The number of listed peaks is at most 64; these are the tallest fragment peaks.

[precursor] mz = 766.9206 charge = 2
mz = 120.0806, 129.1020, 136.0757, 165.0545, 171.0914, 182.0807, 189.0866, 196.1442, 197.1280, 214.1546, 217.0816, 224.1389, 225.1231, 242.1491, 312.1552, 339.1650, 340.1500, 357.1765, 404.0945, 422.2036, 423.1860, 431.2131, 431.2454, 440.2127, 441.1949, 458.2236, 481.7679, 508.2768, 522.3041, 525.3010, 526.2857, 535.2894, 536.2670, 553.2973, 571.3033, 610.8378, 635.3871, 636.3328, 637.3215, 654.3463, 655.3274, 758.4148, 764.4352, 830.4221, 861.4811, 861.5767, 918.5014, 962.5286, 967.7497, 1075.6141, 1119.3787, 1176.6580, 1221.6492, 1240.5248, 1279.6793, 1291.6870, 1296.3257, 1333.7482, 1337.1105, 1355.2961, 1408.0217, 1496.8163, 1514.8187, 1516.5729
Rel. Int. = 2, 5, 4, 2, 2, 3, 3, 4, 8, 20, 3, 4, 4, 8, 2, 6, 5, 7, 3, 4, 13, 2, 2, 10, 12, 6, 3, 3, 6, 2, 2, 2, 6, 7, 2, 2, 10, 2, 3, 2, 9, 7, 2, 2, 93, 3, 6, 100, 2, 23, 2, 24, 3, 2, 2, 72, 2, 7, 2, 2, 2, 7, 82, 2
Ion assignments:
182.0807  y1 +Y
522.3041  y4 +RAL
635.3871  y5 +I
764.4352  y6 +E
861.4811  y7 +P
431.2454  y7^2+
962.5286  y8 +T
481.7679  y8^2+
1075.6141  y9 +I
1176.6580  y10 +T
1291.6870  y11 +D
242.1491  b2 +QI
357.1765  b3 +D
458.2236  b4 +T
571.3033  b5 +I
224.1389  b2-H2O
225.1231  b2-NH3
339.1650  b3-H2O
340.1500  b3-NH3
440.2127  b4-H2O
441.1949  b4-NH3
553.2973  b5-H2O
654.3463  b6-H2O
655.3274  b6-NH3
1221.6492  b11-NH3
610.8378  b11-H2O^2+
1333.7482  b12-H2O
214.1546  a2
189.0866  int. DT-CO
217.0816  int. DT
431.2131  int. DTIT
136.0757  Imm-Y
Suggested sequence: QIDTITPEIRALY [near certain]
Elemental formula: C69H113N17O22
Theoretical neutral mass: 1531.8246 Da
Precursor error: +1.3 ppm
Intensity explained: 71%
Bonds covered: 9 of 12
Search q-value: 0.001
Order not shown by the fragments: Q1-I2, R10-L12

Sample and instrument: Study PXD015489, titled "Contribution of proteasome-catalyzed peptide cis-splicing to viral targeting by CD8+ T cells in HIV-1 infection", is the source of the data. Taxonomy: Homo sapiens. Sample conditions: strain: C8166; material: T cell line cells; treatment: uninfected; extract: HLA class I-bound peptides (W6/32 immunoprecipitation). The peptides were measured without protease digestion. Acquisition was done on Orbitrap Fusion Lumos.